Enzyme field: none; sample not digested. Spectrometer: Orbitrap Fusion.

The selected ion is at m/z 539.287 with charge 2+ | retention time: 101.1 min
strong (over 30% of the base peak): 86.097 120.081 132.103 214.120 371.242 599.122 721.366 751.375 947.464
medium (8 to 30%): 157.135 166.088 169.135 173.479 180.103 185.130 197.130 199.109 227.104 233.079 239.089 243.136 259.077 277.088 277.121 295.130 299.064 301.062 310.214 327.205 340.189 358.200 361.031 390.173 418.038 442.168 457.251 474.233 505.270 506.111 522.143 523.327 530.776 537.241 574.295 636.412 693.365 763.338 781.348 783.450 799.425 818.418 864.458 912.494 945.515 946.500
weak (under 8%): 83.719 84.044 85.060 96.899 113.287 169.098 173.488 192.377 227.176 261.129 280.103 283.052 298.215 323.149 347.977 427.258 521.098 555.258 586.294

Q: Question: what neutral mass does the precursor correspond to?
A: Neutral mass: 1076.559 Da; formula: (m/z − 1.00728) × 2.

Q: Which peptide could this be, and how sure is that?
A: NVIPVLM(ox)EF, confident

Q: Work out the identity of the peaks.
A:
84.04,immonium E-H2O
86.10,immonium L/I
120.08,immonium F
166.09,y1
214.12,b2
277.12,y2-H2O
295.13,y2
310.21,int. VIP
327.21,b3
390.17,int. LM(ox)E
442.17,y3
457.25,int. PVLM(ox)
523.33,b5
530.78,p-NH3^2+
537.24,y4-H2O
555.26,y4
586.29,int. PVLM(ox)E
636.41,b6
751.38,y6
783.45,b7
864.46,y7
912.49,b8
945.52,y8-H2O
Another precursor seems to contribute: ALLEM(ox)FPEI, 2+, precursor 539.78. Ions: y1 132.10, b2 185.13, b3 298.22, y3 358.20, b4 427.26, y4 505.27, b5 574.30, b6 721.37, y6 781.35, b7 818.42, b8 947.46